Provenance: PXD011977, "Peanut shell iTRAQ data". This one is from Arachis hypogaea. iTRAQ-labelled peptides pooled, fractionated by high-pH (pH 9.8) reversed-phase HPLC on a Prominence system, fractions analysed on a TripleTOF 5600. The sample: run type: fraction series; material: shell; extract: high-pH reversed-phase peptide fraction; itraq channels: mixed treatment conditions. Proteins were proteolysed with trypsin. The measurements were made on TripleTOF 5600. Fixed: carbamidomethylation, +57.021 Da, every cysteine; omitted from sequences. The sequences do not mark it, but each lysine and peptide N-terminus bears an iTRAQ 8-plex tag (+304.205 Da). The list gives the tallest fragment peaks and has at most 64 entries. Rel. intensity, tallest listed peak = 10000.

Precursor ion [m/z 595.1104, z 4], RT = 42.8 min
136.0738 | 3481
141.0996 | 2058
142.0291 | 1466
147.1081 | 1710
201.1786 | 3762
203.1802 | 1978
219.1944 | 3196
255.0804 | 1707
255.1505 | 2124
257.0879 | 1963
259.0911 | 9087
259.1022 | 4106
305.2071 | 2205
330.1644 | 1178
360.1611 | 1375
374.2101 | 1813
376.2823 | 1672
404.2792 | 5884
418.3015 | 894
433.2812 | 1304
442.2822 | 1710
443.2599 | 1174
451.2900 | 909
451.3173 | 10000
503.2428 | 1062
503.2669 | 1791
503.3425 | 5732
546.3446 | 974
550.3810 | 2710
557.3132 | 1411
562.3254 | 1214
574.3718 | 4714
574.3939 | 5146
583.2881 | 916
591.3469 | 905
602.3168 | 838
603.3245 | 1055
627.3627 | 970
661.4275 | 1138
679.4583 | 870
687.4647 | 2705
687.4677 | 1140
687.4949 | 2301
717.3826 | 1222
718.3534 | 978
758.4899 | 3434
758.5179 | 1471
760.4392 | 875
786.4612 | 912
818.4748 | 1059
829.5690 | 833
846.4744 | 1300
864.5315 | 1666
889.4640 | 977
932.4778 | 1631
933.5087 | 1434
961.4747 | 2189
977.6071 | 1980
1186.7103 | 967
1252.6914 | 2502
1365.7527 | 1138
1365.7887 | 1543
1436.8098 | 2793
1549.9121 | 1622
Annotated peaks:
internal GSN: 259.1022
a1: 376.2823
b1: 404.2792
y1: 451.3173
b2: 503.3425
y2: 550.3810
b3: 574.3939
y3-NH3: 661.4275
b4: 687.4677
b5: 758.5179
y6: 977.6071
b10: 1186.7103
Candidate: VVALAAGSNVTLLADQVK
Match probability: 99%
Monoisotopic mass: 2376.4202 Da
Error: -3.2 ppm
Bonds covered: 9 of 17
Measured neutral mass: 2376.412 Da
Residues whose order the peaks leave open: A6-V10, T11-L12, L13-Q16